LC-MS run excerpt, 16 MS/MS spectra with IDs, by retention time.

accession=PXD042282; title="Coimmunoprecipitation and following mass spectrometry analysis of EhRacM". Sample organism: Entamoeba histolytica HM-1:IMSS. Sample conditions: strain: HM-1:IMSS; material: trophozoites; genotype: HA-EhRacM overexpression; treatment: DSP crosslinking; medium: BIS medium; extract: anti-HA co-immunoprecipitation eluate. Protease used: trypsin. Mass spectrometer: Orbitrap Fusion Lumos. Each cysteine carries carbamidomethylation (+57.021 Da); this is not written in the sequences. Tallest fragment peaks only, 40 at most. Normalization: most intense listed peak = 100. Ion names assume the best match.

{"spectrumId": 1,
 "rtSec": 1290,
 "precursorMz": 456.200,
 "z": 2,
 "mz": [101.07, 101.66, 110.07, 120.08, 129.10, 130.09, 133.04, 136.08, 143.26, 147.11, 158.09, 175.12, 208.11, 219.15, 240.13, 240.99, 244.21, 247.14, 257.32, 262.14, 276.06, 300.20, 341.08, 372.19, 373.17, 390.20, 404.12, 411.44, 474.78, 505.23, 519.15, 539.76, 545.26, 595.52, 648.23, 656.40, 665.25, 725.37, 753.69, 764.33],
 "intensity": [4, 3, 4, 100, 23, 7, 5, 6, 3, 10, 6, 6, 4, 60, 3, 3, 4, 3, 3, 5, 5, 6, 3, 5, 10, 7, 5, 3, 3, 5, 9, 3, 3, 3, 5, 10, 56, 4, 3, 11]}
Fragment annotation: imm(Q) at 101.07, imm(F) at 120.08, y1-H2O at 129.10, y1-NH3 at 130.09, imm(C(cam)) at 133.04, y1 at 147.11, a2 at 219.15, b2 at 247.14, y2 at 262.14, internal-CD at 276.06, y3-H2O at 372.19, y3-NH3 at 373.17, y3 at 390.20, internal-CDQ at 404.12, y4 at 505.23, internal-CDQD at 519.15, y5-NH3 at 648.23, y5 at 665.25, y6 at 764.33
Peptide call: FVCDQDK
Probability correct: 99%
Also possible: -

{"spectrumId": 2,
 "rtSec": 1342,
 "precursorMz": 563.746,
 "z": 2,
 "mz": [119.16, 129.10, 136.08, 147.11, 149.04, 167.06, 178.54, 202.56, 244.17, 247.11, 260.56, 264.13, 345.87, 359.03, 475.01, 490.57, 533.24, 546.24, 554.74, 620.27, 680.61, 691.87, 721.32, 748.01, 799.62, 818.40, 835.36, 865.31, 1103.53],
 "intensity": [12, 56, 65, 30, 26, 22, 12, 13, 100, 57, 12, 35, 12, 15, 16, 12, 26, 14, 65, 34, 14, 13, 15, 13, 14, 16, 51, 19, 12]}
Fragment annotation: y1-H2O at 129.10, imm(Y) at 136.08, y1 at 147.11, y2 at 244.17, a2 at 264.13, y4 at 533.24, precursor-H2O^2 at 554.74, y5 at 620.27, y6 at 721.32, y7 at 835.36, b7-H2O at 865.31
Peptide call: QYNTSCEPK
Probability correct: 99%
Also possible: -

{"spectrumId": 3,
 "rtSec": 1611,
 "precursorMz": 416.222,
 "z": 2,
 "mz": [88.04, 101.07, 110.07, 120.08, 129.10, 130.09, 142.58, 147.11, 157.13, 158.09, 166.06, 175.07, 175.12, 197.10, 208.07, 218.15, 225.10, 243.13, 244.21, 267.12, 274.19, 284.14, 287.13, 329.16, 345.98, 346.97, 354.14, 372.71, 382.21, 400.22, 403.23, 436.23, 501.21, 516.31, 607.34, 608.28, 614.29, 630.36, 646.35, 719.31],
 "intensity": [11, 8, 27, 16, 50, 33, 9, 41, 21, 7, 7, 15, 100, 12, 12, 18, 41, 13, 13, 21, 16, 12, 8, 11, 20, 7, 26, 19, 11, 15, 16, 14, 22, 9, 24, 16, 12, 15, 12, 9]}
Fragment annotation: imm(H) at 110.07, imm(F) at 120.08, y1-H2O at 129.10, y1-NH3 at 130.09, y1 at 147.11, a2 at 197.10, y2 at 218.15, b2 at 225.10, b3 at 354.14, y6^2 at 372.71, b4 at 501.21, y5 at 607.34, b5 at 614.29
Peptide call: SHEFLAK
Probability correct: 99%
Also possible: -

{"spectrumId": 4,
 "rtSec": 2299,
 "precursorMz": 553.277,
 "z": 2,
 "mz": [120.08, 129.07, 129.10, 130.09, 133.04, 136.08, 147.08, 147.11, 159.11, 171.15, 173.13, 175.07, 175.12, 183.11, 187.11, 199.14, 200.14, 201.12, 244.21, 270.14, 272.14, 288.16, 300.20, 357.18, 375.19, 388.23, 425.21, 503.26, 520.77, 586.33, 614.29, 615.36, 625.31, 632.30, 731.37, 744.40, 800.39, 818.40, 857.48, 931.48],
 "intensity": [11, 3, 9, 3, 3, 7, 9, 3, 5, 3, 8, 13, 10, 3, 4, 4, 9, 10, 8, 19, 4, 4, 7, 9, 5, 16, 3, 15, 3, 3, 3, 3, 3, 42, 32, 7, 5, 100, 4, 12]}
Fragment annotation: a2 at 147.08, internal-SV-CO at 159.11, internal-SI-CO at 173.13, b2 at 175.07, y1 at 175.12, internal-SI-H2O at 183.11, internal-SV at 187.11, internal-SI at 201.12, b3-H2O at 270.14, y2-NH3 at 272.14, b3 at 288.16, b4-H2O at 357.18, b4 at 375.19, y3 at 388.23, y4 at 503.26, y5-H2O at 614.29, y5 at 632.30, y6 at 731.37, y7-H2O at 800.39, y7 at 818.40, y8 at 931.48
Peptide call: SSISVEDVNR
Probability correct: 99%
Also possible: -

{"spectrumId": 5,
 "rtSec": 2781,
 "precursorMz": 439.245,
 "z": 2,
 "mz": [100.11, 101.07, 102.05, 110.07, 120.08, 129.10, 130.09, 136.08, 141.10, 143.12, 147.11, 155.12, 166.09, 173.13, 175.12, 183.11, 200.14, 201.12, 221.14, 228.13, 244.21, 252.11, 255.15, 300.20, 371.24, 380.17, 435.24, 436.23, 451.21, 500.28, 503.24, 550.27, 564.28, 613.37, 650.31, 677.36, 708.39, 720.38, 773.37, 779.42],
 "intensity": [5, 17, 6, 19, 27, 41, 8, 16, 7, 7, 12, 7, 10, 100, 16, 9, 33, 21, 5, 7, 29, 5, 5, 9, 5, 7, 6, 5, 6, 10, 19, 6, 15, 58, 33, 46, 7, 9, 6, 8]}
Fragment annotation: imm(E) at 102.05, a2 at 173.13, y1 at 175.12, b2-H2O at 183.11, b2 at 201.12, y3-CH4SO at 371.24, y3 at 435.24, y4-CH4SO at 500.28, y4 at 564.28, y5-CH4SO at 613.37, y5 at 677.36
Peptide call: TVLEM[Oxidation]LR
Probability correct: 99%
Also possible: -

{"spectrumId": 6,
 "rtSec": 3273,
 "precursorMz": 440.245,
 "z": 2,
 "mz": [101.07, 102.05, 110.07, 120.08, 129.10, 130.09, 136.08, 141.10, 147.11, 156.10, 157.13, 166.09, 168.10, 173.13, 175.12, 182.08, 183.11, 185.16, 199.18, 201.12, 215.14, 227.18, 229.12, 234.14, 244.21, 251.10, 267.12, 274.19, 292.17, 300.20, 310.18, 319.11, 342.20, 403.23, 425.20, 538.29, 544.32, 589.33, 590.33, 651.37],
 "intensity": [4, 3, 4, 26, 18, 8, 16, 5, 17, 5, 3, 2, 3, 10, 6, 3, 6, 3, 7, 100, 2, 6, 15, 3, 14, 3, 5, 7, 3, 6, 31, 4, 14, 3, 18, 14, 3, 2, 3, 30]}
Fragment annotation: y1-H2O at 129.10, y1-NH3 at 130.09, imm(Y) at 136.08, y1 at 147.11, internal-II-CO at 199.18, a2 at 201.12, internal-II at 227.18, b2 at 229.12, y2-H2O at 292.17, y2 at 310.18, b3 at 342.20, y3 at 425.20, y4 at 538.29, y5 at 651.37
Peptide call: DIIIDYK
Probability correct: 99%
Also possible: -

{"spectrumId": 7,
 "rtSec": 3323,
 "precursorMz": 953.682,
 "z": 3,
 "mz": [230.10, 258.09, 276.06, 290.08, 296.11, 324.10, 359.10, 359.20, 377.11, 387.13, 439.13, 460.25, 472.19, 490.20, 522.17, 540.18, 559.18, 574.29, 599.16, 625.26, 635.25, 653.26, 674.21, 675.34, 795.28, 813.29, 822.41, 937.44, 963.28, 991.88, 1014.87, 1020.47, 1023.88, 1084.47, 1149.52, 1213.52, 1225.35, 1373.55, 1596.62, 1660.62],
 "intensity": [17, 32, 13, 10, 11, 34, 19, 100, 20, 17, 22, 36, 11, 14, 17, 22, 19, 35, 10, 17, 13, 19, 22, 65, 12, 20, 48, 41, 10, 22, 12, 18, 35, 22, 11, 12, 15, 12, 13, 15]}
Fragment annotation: internal-CP-CO at 230.10, internal-CP at 258.09, internal-CD at 276.06, internal-CE at 290.08, a2 at 296.11, b2 at 324.10, internal-CDT-H2O at 359.10, y3 at 359.20, internal-CDT at 377.11, internal-PCE at 387.13, b3 at 439.13, y4 at 460.25, internal-CDTL at 490.20, b4-H2O at 522.17, b4 at 540.18, internal-PCEGD at 559.18, y5 at 574.29, a5 at 625.26, b5-H2O at 635.25, b5 at 653.26, internal-PCEGDD at 674.21, y6 at 675.34, b6-H2O at 795.28, b6 at 813.29, y7 at 822.41, y8 at 937.44, y17-CH4SO^2 at 991.88, y17-H2O^2 at 1014.87, y9-CH4SO at 1020.47, y17^2 at 1023.88, y9 at 1084.47, y10-CH4SO at 1149.52, y10 at 1213.52, y11 at 1373.55, y14-CH4SO at 1596.62, y14 at 1660.62
Peptide call: YCDTLCPCEGDDCEM[Oxidation]DFTNTPSR
Probability correct: 99%
Also possible: -

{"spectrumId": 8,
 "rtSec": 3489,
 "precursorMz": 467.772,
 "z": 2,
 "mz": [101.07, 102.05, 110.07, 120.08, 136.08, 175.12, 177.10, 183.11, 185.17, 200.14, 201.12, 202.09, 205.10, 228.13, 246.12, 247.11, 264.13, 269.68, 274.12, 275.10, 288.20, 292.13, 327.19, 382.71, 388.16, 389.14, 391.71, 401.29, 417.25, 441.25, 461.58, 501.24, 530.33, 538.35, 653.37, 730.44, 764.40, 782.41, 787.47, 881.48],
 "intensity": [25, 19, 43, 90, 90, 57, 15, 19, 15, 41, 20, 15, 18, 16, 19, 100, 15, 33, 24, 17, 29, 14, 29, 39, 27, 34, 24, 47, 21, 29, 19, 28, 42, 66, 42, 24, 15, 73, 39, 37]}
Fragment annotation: imm(E) at 102.05, imm(F) at 120.08, y1 at 175.12, a2 at 177.10, b2 at 205.10, a3 at 264.13, b3-H2O at 274.12, b3 at 292.13, y3 at 417.25, y4 at 530.33, y6 at 730.44, y7 at 787.47
Peptide call: FGSLIIER
Probability correct: 99%
Also possible: -
Likely interfering peptide: QYNLVEDHLLR (3+), giving y2 at 288.20, y3 at 401.29, y4 at 538.35, y5 at 653.37, y6 at 782.41, y7 at 881.48

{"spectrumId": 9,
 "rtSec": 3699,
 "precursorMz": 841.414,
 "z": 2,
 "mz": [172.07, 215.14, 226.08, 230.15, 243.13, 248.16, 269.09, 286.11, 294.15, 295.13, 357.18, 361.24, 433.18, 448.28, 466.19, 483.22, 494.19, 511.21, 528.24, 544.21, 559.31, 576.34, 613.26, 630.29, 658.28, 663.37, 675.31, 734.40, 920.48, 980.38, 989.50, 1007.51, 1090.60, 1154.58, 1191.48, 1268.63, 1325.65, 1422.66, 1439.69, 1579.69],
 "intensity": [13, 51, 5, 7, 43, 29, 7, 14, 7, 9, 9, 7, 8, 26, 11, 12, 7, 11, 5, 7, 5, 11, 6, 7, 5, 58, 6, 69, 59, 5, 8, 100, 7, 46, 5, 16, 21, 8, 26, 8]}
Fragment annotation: internal-NG at 172.07, a2 at 215.14, y2-H2O at 230.15, b2 at 243.13, y2 at 248.16, internal-NGN at 286.11, b3 at 357.18, y3 at 361.24, internal-NGNF at 433.18, y4 at 448.28, b5-NH3 at 511.21, b5 at 528.24, y5-NH3 at 559.31, y5 at 576.34, b6-NH3 at 658.28, y6 at 663.37, b6 at 675.31, y7 at 734.40, y8 at 920.48, y9-H2O at 989.50, y9 at 1007.51, y10 at 1154.58, y11 at 1268.63, y12 at 1325.65, y13-NH3 at 1422.66, y13 at 1439.69
Peptide call: LENGNFSWASQSITK
Probability correct: 99%
Also possible: -

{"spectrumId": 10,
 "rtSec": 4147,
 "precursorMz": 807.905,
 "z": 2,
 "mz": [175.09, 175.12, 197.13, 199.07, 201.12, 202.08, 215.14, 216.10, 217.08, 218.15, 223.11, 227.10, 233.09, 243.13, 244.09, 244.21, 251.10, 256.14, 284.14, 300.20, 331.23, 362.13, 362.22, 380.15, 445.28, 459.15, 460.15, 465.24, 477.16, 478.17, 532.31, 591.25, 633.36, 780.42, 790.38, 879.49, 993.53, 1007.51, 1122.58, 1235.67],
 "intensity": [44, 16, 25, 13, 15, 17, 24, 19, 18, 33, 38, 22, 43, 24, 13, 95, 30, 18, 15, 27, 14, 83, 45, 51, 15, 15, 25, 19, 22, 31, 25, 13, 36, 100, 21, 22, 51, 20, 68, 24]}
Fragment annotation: internal-SE-H2O at 199.07, y2-NH3 at 201.12, internal-SN at 202.08, internal-EI-CO at 215.14, internal-EN-CO at 216.10, internal-SE at 217.08, y2 at 218.15, a2 at 223.11, b2-H2O at 233.09, internal-EI at 243.13, internal-EN at 244.09, b2 at 251.10, y3 at 331.23, b3-H2O at 362.13, b3 at 380.15, y4 at 445.28, y5 at 532.31, y6 at 633.36, y7 at 780.42, y8 at 879.49, y9 at 993.53, y10 at 1122.58, y11 at 1235.67
Peptide call: YSEIENVFTSNIAK
Probability correct: 99%
Also possible: -

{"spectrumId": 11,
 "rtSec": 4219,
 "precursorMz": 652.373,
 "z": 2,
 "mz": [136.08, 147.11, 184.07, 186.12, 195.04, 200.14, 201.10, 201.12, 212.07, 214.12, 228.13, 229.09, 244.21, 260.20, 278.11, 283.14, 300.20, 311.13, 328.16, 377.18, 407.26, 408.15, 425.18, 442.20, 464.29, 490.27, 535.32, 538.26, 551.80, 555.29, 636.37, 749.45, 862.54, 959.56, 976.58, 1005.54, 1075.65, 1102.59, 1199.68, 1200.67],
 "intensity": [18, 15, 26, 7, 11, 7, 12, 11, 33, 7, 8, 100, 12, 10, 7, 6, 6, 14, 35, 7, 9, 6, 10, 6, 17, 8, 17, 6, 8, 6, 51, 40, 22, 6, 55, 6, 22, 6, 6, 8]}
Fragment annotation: y1 at 147.11, internal-NV-CO at 186.12, internal-NL-CO at 200.14, a2 at 201.10, b2-NH3 at 212.07, internal-NV at 214.12, internal-NL at 228.13, b2 at 229.09, y2 at 260.20, b3-NH3 at 311.13, b3 at 328.16, internal-TAGF at 377.18, y3 at 407.26, b4-NH3 at 425.18, b4 at 442.20, y4 at 464.29, y5 at 535.32, b5-NH3 at 538.26, b5 at 555.29, y6 at 636.37, y7 at 749.45, y8 at 862.54, y9-NH3 at 959.56, y9 at 976.58, y10 at 1075.65
Peptide call: NNVNLITAGFIK
Probability correct: 99%
Also possible: -

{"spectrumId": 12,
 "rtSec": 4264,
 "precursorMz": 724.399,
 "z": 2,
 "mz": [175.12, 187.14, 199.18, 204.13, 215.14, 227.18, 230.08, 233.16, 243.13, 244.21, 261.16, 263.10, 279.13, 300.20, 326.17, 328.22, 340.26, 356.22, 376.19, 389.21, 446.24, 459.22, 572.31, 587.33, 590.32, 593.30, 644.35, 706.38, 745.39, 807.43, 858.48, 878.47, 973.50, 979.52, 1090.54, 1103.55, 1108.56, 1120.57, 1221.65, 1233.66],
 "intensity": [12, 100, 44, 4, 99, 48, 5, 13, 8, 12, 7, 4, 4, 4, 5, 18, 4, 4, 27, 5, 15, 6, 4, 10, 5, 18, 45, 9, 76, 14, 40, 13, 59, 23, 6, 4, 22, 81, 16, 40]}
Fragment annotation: y1 at 175.12, a2 at 187.14, internal-II-CO at 199.18, b2 at 215.14, internal-II at 227.18, internal-IF-CO at 233.16, internal-IF at 261.16, internal-FD at 263.10, b3 at 328.22, internal-IFD at 376.19, b5-H2O at 572.31, y5 at 587.33, b5 at 590.32, y6 at 644.35, y7 at 745.39, y8 at 858.48, y9 at 973.50, y10-NH3 at 1103.55, y10 at 1120.57, y11 at 1233.66
Peptide call: TIIFDITGGNQIR
Probability correct: 99%
Also possible: -

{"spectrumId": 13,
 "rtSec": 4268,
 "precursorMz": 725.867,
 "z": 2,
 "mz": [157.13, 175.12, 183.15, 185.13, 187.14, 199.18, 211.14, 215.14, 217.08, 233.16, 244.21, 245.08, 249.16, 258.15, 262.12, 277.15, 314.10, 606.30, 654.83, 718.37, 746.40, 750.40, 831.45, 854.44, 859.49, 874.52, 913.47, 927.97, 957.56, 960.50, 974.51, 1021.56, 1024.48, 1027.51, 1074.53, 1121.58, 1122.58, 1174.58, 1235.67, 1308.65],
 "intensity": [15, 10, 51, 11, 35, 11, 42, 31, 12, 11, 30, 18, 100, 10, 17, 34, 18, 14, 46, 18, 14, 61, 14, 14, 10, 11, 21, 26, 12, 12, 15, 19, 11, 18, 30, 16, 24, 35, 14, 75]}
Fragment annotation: a2 at 249.16, y2-H2O at 258.15, b2 at 277.15, y6 at 750.40, y7 at 913.47, y8 at 1027.51, y9 at 1174.58
Peptide call: YIFNYPTYLEK
Probability correct: 90%
Also possible: -
Likely interfering peptide: IPIFSAAGLPHNEIAAQICR (3+), giving y1 at 175.12, b2 at 211.14, y6 at 718.37, y7 at 831.45, y8 at 960.50, y9 at 1074.53, y11 at 1308.65

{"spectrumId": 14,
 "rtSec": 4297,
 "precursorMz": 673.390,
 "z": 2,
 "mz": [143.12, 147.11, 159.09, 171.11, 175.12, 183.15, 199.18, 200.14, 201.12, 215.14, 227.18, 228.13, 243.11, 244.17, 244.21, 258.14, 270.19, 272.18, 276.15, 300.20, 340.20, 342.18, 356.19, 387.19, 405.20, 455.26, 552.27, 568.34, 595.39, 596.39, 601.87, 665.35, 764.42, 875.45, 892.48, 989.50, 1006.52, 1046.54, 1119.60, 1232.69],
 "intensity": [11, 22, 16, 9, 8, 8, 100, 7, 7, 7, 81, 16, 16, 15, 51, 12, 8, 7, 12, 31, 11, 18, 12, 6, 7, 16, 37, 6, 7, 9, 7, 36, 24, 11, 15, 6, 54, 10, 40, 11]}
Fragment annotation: y1 at 147.11, a2 at 199.18, internal-IN-CO at 200.14, b2 at 227.18, internal-IN at 228.13, internal-NQ at 243.11, y2-H2O at 258.14, y2 at 276.15, internal-NQV at 342.18, internal-INQ at 356.19, y3-H2O at 387.19, y3 at 405.20, internal-INQV at 455.26, y4 at 552.27, y5 at 665.35, y6 at 764.42, y7-NH3 at 875.45, y7 at 892.48, y8-NH3 at 989.50, y8 at 1006.52, y9 at 1119.60, y10 at 1232.69
Peptide call: ILINQVIFEEK
Probability correct: 99%
Also possible: -

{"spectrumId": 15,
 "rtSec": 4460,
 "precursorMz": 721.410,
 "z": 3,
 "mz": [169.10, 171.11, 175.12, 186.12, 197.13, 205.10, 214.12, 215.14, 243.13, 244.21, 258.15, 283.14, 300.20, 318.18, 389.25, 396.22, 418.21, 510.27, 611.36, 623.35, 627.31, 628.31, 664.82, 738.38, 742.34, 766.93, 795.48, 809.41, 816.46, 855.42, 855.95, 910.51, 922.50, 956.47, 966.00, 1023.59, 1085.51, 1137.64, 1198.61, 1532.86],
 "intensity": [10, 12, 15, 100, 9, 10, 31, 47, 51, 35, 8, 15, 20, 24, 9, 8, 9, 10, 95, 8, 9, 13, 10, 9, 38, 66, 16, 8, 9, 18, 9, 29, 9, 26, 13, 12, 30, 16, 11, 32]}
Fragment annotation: internal-GL at 171.11, y1 at 175.12, a2 at 186.12, internal-VP at 197.13, internal-FG at 205.10, b2 at 214.12, internal-PGQ at 283.14, internal-FGL at 318.18, internal-PGQL at 396.22, b4 at 418.21, internal-PGQLN at 510.27, y5 at 611.36, internal-PGQLNI at 623.35, y14^2 at 766.93, y7 at 795.48, y15^2 at 816.46, y8 at 910.51, y9 at 1023.59, y10 at 1137.64, y14 at 1532.86
Peptide call: NVFGLVPGQLNIDAIPPNKR
Probability correct: 99%
Also possible: -

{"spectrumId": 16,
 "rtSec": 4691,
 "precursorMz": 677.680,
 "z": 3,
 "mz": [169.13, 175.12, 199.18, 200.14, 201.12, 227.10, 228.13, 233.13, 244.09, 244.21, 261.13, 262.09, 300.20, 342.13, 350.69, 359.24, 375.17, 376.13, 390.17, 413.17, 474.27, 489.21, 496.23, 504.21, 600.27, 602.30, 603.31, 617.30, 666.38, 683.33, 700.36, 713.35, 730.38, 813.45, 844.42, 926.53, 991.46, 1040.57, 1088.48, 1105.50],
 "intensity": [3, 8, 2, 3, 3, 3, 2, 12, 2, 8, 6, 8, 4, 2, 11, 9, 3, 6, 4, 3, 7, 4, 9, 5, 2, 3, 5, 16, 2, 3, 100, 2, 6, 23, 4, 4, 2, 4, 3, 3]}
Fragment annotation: y1 at 175.12, internal-NL-CO at 200.14, internal-PE at 227.10, internal-NL at 228.13, a2 at 233.13, internal-EN at 244.09, b2 at 261.13, internal-NM[Oxidation] at 262.09, internal-PED at 342.13, y6^2 at 350.69, y3 at 359.24, internal-LNM[Oxidation] at 375.17, internal-NM[Oxidation]N at 376.13, b3 at 390.17, internal-PEDA at 413.17, y4 at 474.27, internal-LNM[Oxidation]N at 489.21, b4 at 504.21, b5-NH3 at 600.27, y5 at 603.31, b5 at 617.30, b6-CH4SO at 666.38, y6-NH3 at 683.33, y6 at 700.36, b6-NH3 at 713.35, b6 at 730.38, y7 at 813.45, b7 at 844.42, y8 at 926.53, b8 at 991.46, y9 at 1040.57, b9-NH3 at 1088.48, b9 at 1105.50
Peptide call: M[Oxidation]IENLLNM[Oxidation]NLIPEDALR
Probability correct: 99%
Also possible: -